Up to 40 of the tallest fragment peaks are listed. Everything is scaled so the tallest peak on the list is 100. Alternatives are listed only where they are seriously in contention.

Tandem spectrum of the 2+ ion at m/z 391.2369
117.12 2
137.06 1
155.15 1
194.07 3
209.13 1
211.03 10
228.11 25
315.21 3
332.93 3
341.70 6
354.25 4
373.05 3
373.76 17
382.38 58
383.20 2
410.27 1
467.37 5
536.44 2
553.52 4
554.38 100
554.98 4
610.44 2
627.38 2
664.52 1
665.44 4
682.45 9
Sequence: VQSLAQK[Label:13C(6)15N(2)]
Confidence: very strong
PTMs: a heavy SILAC label on K7
Chemical formula: C27[13C]6H60N8[15N]2O11
Calculated monoisotopic mass: 780.4585 Da
Precursor error: +1.0 ppm
Backbone bonds with an ion: 5 of 6
Source protein: Phosphate acetyltransferase (pta, P65862)
Organism: Staphylococcus aureus
Observed mass: 780.459 Da
Order not fixed by the main ion series: A5-Q6
Annotated peaks: y1 155.15, y3 354.25, y4 467.37, y5 554.38, y6 682.45, y6 2+ 341.70, b2 228.11, b3 315.21, b6 627.38, y5-H2O 536.44, y6-NH3 665.44, y6-H2O 2+ 332.93, b2-NH3 211.03, b4-H2O 410.27, p-H2O 2+ 382.38

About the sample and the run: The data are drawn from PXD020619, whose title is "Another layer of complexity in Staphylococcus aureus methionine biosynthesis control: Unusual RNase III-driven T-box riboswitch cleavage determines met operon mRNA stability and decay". The sample material stems from Staphylococcus aureus subsp. aureus str. Newman. Digestion: trypsin. These are CID spectra. The fragment scans are low resolution (about ±0.5 m/z).